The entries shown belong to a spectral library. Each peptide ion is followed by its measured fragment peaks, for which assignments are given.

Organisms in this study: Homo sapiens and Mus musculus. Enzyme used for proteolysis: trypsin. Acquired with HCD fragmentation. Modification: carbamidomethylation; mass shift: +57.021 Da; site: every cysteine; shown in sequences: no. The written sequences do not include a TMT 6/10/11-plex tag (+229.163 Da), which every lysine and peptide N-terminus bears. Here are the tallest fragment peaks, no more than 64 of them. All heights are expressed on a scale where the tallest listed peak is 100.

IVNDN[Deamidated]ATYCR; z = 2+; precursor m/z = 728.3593
110.071	3	?
116.070	4	?
117.880	3	?
133.042	6	imm(C(cam))
136.074	12	imm(Y)
143.097	3	?
158.091	6	y1-NH3
160.325	3	?
175.117	28	y1
176.157	5	?
178.299	7	?
180.961	4	?
186.150	4	?
188.157	6	?
193.551	4	?
230.168	85	cleaved tag
248.179	5	?
273.211	13	?
287.189	7	?
315.256	29	a1
318.120	22	y2-NH3
324.098	5	int(YC)
335.142	5	y2
343.250	39	b1
365.164	5	?
376.271	21	?
387.716	5	?
442.317	15	b2
458.257	7	?
473.327	5	?
476.248	8	?
481.180	9	y3-NH3
501.294	43	?
505.314	9	?
527.271	13	?
556.361	8	b3
633.369	8	?
640.356	8	?
670.178	7	?
670.289	100	y5
671.386	22	b4
687.385	8	?
688.398	5	?
689.395	15	?
696.380	7	?
734.416	15	?
739.313	10	?
767.303	9	y6-H2O
768.295	7	y6-NH3
785.313	33	y6
786.409	33	b5
847.499	10	?
857.453	10	b6
958.493	6	b7
1014.383	7	y8
1091.607	8	?
1113.451	15	y9
1226.579	5	?
1280.582	5	?
1297.574	17	?
1298.574	19	?
1301.564	13	?
Conf.: near certain

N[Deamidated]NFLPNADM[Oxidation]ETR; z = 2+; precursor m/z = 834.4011
158.092	4	y1-NH3
175.118	17	y1
176.159	7	?
188.159	6	?
197.128	6	?
227.102	9	?
230.144	6	?
230.169	100	cleaved tag
248.180	30	?
259.140	8	y2-NH3
273.211	18	?
276.166	29	y2
326.170	8	?
343.255	5	?
345.197	84	b1
358.230	4	?
365.238	13	?
376.275	27	?
393.232	34	?
398.165	9	int(PNAD)
416.248	14	?
441.234	4	b2-H2O
447.310	4	?
459.240	8	b2
488.245	34	y4-CH4SO
491.291	4	?
514.321	5	?
515.313	7	?
533.302	13	?
547.298	12	?
552.244	6	y4
560.337	12	?
578.314	15	a3
590.358	8	?
606.306	24	b3
625.343	13	?
653.855	6	?
661.872	8	?
666.865	10	?
673.396	4	?
675.867	12	?
691.399	18	a4
701.383	6	b4-H2O
719.393	57	b4
723.398	6	?
734.440	4	?
737.398	4	?
759.377	17	?
802.397	67	prec-CH4SO^2+
816.429	5	?
825.418	5	?
885.402	22	y8-CH4SO
886.421	5	?
998.489	5	y9-CH4SO
1065.618	4	?
1116.544	12	b8
1145.564	5	y10-CH4SO
1259.597	42	y11-CH4SO
1323.611	4	y11
1328.611	5	?
1374.622	7	b10-H2O
1445.676	7	?
1446.661	14	?
1510.746	6	?
Conf.: near certain

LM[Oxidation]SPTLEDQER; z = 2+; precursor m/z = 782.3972
156.077	5	?
158.092	4	y1-NH3
173.150	3	?
175.119	20	y1
176.160	4	?
188.159	6	?
230.170	42	cleaved tag
244.093	2	?
248.181	8	?
273.212	6	?
315.260	21	a1
318.124	2	?
330.229	2	?
335.150	18	?
337.148	5	?
343.255	17	b1
345.197	18	?
358.228	3	?
376.279	3	?
386.259	4	?
415.197	3	y3-NH3
426.289	5	b2-CH4SO
429.302	5	?
432.220	30	y3
490.286	3	b2
513.324	7	b3-CH4SO
547.247	8	y4
577.320	4	b3
664.358	2	?
676.287	2	y5
700.878	3	?
711.424	6	b5-CH4SO
715.365	7	?
728.380	2	?
741.391	3	?
750.238	2	?
750.398	100	prec-CH4SO^2+
774.888	6	?
789.376	3	y6
824.507	4	b6-CH4SO
953.541	4	?
963.486	2	?
985.459	2	?
987.470	15	y8
1068.574	9	b8-CH4SO
1074.507	7	y9
1075.489	3	?
1131.524	3	?
1157.539	13	y10-CH4SO
1218.493	4	?
1219.500	12	?
1229.552	4	?
1270.617	4	?
1325.678	2	b10-CH4SO
1326.644	2	?
1327.645	3	?
1334.543	2	?
1341.659	9	?
1342.661	13	?
1344.674	7	?
1345.667	12	?
1346.650	3	?
1406.650	4	?
1409.621	3	?
Conf.: near certain

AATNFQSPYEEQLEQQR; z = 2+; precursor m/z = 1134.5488
116.007	6	?
123.868	6	?
134.729	8	?
142.871	7	?
149.157	8	?
158.092	8	y1-NH3
174.713	9	?
175.119	31	y1
230.170	100	cleaved tag
240.098	12	int(EQ-H2O)
258.109	11	int(EQ)
261.125	9	int(PY)
273.212	45	a1
286.149	12	y2-NH3
301.206	84	b1
344.248	20	a2
372.245	67	b2
376.271	13	?
380.153	11	?
390.169	15	?
414.206	11	y3-NH3
431.236	36	y3
458.846	9	?
473.290	36	b3
490.311	10	?
559.342	14	a4
560.273	10	y4
587.335	66	b4
647.258	14	?
706.404	26	a5
734.400	43	b5
751.425	21	?
784.401	11	y6-NH3
801.421	32	y6
834.456	17	?
857.509	10	?
862.457	65	b6
921.486	13	?
930.461	35	y7
931.477	16	b7-H2O
949.490	57	b7
1126.042	20	prec-NH3^2+
1126.561	12	?
1319.621	71	y10
1388.639	15	y11-H2O
1406.645	45	y11
1517.669	12	y12-NH3
1534.692	18	y12
1681.787	19	y13
1795.817	14	y14
Conf.: very likely

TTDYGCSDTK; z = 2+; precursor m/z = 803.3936
110.071	4	?
116.842	3	?
119.004	2	?
120.843	3	?
134.929	3	?
152.121	4	?
158.648	3	?
159.131	3	?
173.149	7	?
175.118	5	?
176.159	16	?
178.303	7	?
180.735	3	?
186.153	7	?
188.159	10	?
201.431	3	?
230.145	6	?
230.169	100	cleaved tag
243.640	4	?
248.181	8	?
303.222	15	a1
331.217	22	b1
376.274	24	y1
432.267	8	b2
441.035	5	?
449.289	4	?
475.303	5	?
477.322	64	y2
547.292	68	b3
592.357	6	y3
679.385	8	y4
710.353	9	b4
767.384	6	b5
781.887	12	?
794.896	13	prec-NH3^2+
795.379	8	?
840.407	6	?
896.437	8	y6
897.431	14	?
902.372	6	?
927.406	5	b6
1059.488	11	y7
1060.494	22	?
1129.473	10	b8
1130.468	28	?
1175.537	6	?
1230.504	5	b9
1276.587	10	?
1377.629	11	?
1378.596	6	?
1431.651	11	?
1434.623	5	?
1448.659	33	?
1449.657	42	?
1451.672	18	?
1452.667	27	?
Conf.: near certain

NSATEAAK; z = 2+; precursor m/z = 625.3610
173.149	3	?
175.119	2	?
175.156	3	?
176.159	3	?
186.153	2	?
188.159	4	?
230.170	52	cleaved tag
247.197	3	?
273.212	5	?
316.218	8	a1
344.213	22	b1
361.238	2	?
376.276	24	y1
403.250	10	a2
431.245	17	b2
447.313	14	y2
474.289	3	a3
502.282	12	b3
514.284	3	?
518.350	17	y3
529.385	3	?
550.826	2	?
559.315	3	?
563.317	2	?
575.337	2	?
578.280	2	?
584.840	2	?
585.325	10	b4-H2O
593.342	7	?
593.846	100	?
600.357	2	?
602.369	14	?
603.337	11	?
603.850	2	?
616.356	10	prec-H2O^2+
616.850	18	prec-NH3^2+
618.334	3	?
629.384	2	y4-H2O
647.394	9	y4
673.408	5	?
704.379	4	a5
714.361	2	b5-H2O
730.426	3	y5-H2O
732.373	19	b5
748.441	12	y5
756.439	2	?
775.415	2	a6
803.410	15	b6
819.479	8	y6
843.479	3	?
874.446	10	b7
892.456	5	?
906.508	11	y7
957.519	2	?
1020.554	8	?
1028.558	5	?
1029.557	8	?
1032.564	4	?
1074.567	4	?
1075.570	5	?
1077.575	4	?
1091.589	16	?
1092.587	32	?
1095.594	25	?
Conf.: near certain